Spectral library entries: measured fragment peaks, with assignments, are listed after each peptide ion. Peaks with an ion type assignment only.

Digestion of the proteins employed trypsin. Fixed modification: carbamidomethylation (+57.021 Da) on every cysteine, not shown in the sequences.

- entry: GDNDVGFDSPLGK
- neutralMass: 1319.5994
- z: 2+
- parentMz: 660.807
120.081,318 imm(F)
129.102,1477 y1-H2O
130.086,321 y1-NH3
145.061,305 a2
147.113,1050 y1
173.056,723 b2
186.124,287 y2-H2O
187.108,467 y2-NH3
202.083,307 int(DN-CO)
204.134,2355 y2
230.077,2688 int(DN)
268.167,503 int(PLG)
269.089,307 b3-H2O
270.071,204 b3-NH3
287.098,506 b3
317.218,276 y3
329.146,678 int(NDV)
345.105,306 int(DND)
384.116,1172 b4-H2O
385.097,1033 b4-NH3
396.260,296 y4-H2O
402.125,3284 b4
414.272,4446 y4
473.198,1041 a5
483.288,283 y5-H2O
484.168,556 b5-NH3
501.192,775 b5
501.303,2488 y5
558.213,213 b6
616.328,1414 y6
763.397,1224 y7
802.408,493 y8-H2O
820.420,10000 y8
919.487,1819 y9
1034.505,639 y10
P(correct): 0.99

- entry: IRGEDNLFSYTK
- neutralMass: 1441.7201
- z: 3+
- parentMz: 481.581
102.056,307 imm(E)
120.081,8125 imm(F)
129.102,2430 y1-H2O
130.086,1631 y1-NH3
136.076,2461 imm(Y)
147.113,2375 y1
207.113,466 int(FS-CO)
223.108,1747 int(SY-CO)
230.150,1202 y2-H2O
235.107,456 int(FS)
237.123,416 int(YT-CO)
248.160,4934 y2
251.103,629 int(SY)
253.166,1393 b2-NH3
265.119,540 int(YT)
270.193,698 b2
323.162,348 y5 2+
334.655,341 b6-NH3 2+
343.169,348 b6 2+
352.150,569 int(SYT)
411.224,2310 y3
456.256,777 b4
498.256,6982 y4
571.283,3752 b5
627.314,698 y5-H2O
645.325,6230 y5
657.332,508 a6
667.316,410 b6-H2O
668.301,1431 b6-NH3
685.326,10000 b6
758.405,461 y6
770.415,1603 a7
781.387,726 b7-NH3
798.411,1694 b7
P(correct): 0.99

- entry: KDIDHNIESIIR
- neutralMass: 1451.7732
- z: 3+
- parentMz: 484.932
110.072,8170 imm(H)
175.119,3988 y1
353.662,2313 b6-NH3 2+
362.175,2828 b6 2+
455.215,1134 b4-NH3
488.319,7145 y4
599.351,1094 y5-H2O
609.298,1710 b5
617.361,10000 y5
662.846,2340 y11 2+
730.445,3833 y6
844.492,2902 y7
P(correct): 0.99

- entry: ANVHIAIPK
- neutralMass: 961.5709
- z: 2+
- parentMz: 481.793
70.066,5176 imm(P)
72.082,4612 imm(V)
84.081,4795 imm(K-NH3)
86.097,9922 imm(L/I)
87.056,387 imm(N)
110.072,5581 imm(H)
129.102,5845 y1-H2O
130.086,1730 y1-NH3
147.113,2761 y1
169.061,1595 b2-NH3
186.088,3794 b2
226.155,2771 y2-H2O
237.133,606 int(VH)
244.166,10000 y2
251.150,461 int(HI)
322.187,1643 int(HIA)
339.719,1392 y6 2+
389.253,1093 y7 2+
394.218,312 a4
421.254,330 int(VHIA)
422.216,1361 b4
428.285,1069 y4
435.272,1818 int(HIAI)
446.274,376 y8 2+
518.271,396 b5-NH3
535.300,2175 b5
541.377,555 y5
589.304,420 b6-NH3
606.337,3538 b6
678.431,615 y6
719.419,605 b7
P(correct): 0.99

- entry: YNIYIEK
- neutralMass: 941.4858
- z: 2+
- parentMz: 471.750
84.082,506 imm(K-NH3)
86.097,776 imm(L/I)
129.103,790 y1-H2O
130.087,500 y1-NH3
136.076,10000 imm(Y)
147.113,1034 y1
200.139,307 int(NI-CO)
228.135,183 int(NI)
243.134,200 int(IE)
249.160,573 int(IY-CO)
250.119,316 a2
258.145,862 y2-H2O
261.087,639 b2-NH3
276.156,1095 y2
277.155,760 int(IY)
278.114,1919 b2
374.173,249 b3-NH3
389.240,1290 y3
391.199,597 b3
406.197,198 int(YIE)
552.303,1129 y4
665.387,761 y5
762.404,168 y6-NH3
P(correct): 0.99